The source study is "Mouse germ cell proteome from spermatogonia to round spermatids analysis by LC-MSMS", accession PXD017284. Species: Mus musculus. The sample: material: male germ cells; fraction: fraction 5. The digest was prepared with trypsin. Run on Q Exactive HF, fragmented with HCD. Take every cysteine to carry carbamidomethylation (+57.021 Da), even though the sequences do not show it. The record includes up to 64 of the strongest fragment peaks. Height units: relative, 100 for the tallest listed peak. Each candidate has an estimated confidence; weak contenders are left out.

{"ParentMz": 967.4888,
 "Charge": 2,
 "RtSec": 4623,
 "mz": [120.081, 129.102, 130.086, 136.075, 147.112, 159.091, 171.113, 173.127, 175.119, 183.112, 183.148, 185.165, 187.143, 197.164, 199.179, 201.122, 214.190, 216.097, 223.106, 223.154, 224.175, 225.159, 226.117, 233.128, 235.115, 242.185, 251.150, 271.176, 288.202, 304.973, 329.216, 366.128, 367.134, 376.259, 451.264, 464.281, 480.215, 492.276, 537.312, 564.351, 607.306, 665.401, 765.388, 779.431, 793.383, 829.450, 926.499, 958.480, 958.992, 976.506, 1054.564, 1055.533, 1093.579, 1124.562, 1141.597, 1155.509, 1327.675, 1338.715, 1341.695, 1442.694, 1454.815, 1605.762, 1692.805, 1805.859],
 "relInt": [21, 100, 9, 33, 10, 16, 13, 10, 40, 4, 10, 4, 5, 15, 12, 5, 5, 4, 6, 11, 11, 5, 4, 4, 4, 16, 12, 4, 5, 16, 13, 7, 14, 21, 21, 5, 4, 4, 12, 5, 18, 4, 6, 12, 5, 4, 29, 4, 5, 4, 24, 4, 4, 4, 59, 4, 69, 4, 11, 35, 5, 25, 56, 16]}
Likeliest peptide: KLSYDWSQFNTLYLR 0.99
Mass error: -5.3 ppm
Share of listed intensity explained: 65%
Residues the ladder does not order: none
Ion assignments: 120.081 (F immonium), 136.075 (Y immonium), 159.091 (W immonium), 173.127 (internal LS-CO), 175.119 (y1), 183.112 (internal LS-H2O), 201.122 (internal LS), 214.190 (a2), 216.097 (internal SQ), 224.175 (b2-H2O), 225.159 (b2-NH3), 242.185 (b2), 271.176 (y2-NH3), 288.202 (y2), 329.216 (b3), 366.128 (internal SYD), 451.264 (y3), 464.281 (a4), 492.276 (b4), 564.351 (y4), 607.306 (b5), 665.401 (y5), 765.388 (a6), 779.431 (y6), 793.383 (b6), 926.499 (y7), 958.480 (prec-H2O 2+), 958.992 (prec-NH3 2+), 1054.564 (y8), 1124.562 (y9-NH3), 1141.597 (y9), 1327.675 (y10), 1442.694 (y11), 1605.762 (y12), 1692.805 (y13), 1805.859 (y14)